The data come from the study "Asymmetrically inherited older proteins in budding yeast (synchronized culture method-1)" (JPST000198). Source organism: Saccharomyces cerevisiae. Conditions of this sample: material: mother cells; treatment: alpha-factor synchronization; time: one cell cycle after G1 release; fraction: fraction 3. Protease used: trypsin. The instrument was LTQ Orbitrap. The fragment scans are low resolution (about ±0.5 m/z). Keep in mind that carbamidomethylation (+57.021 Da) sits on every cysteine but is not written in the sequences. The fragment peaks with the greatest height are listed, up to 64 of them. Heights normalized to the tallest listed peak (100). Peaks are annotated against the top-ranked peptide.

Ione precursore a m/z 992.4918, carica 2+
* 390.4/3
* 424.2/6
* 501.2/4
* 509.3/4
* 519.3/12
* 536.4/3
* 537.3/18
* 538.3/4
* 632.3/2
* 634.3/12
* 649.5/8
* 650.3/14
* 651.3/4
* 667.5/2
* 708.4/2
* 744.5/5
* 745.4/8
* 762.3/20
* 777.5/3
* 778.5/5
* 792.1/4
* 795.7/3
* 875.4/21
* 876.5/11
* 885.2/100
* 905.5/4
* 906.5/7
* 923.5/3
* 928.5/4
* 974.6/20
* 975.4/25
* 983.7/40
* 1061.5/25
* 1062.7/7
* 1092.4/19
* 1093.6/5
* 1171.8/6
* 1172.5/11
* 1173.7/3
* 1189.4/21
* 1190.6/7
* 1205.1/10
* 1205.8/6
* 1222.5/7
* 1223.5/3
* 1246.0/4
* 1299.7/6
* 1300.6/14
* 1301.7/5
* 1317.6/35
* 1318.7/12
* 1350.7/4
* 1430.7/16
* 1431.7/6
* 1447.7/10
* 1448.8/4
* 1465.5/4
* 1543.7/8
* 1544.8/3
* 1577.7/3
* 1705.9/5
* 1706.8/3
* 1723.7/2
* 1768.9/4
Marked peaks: y5 (519.3) | y6 +D (634.3) | y7 +Q (762.3) | y8 +I (875.4) | y9 +W (1061.5) | y10 +Q (1189.4) | y11 +Q (1317.6) | y12 +L (1430.7) | y13 +L (1543.7) | y15 +PQ (1768.9) | y15²⁺ (885.2) | y16²⁺ +S (928.5) | b6 (667.5) | b8 +QQ (923.5) | b10 +WI (1222.5) | b11 +Q (1350.7) | y5-H2O (501.2) | y7-H2O (744.5) | y10-NH3 (1172.5) | y11-H2O (1299.7) | y11-NH3 (1300.6) | b4-NH3 (424.2) | b5-H2O (536.4) | b5-NH3 (537.3) | b6-H2O (649.5) | b6-NH3 (650.3) | b7-H2O (777.5) | b7-NH3 (778.5) | b8-H2O (905.5) | b8-NH3 (906.5) | b9-NH3 (1092.4) | b10-NH3 (1205.8) | b12-H2O (1447.7) | b13-NH3 (1577.7) | b14-H2O (1705.9) | p-H2O²⁺ (983.7) | b5-NH3 M+1 (538.3) | b6-NH3 M+1 (651.3) | y8 M+1 (876.5) | y9 M+1 (1062.7) | b9-NH3 M+1 (1093.6) | y10-NH3 M+1 (1173.7) | y10 M+1 (1190.6) | b10 M+1 (1223.5) | y11-NH3 M+1 (1301.7) | y11 M+1 (1318.7) | y12 M+1 (1431.7) | y13 M+1 (1544.8)
Possible identities:
1. QSPQLLQQWIQDEEGGK (99%)
Formula: C86H134N24O30
Intensity explained: 84%
Cleavages seen: 11 of 16
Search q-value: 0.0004
From protein: tRNA (guanine(37)-N(1))-methyltransferase (TRM5, P38793)
Precursor neutral mass: 1982.969 Da
Order taken from the database: P3-Q4, E13-K17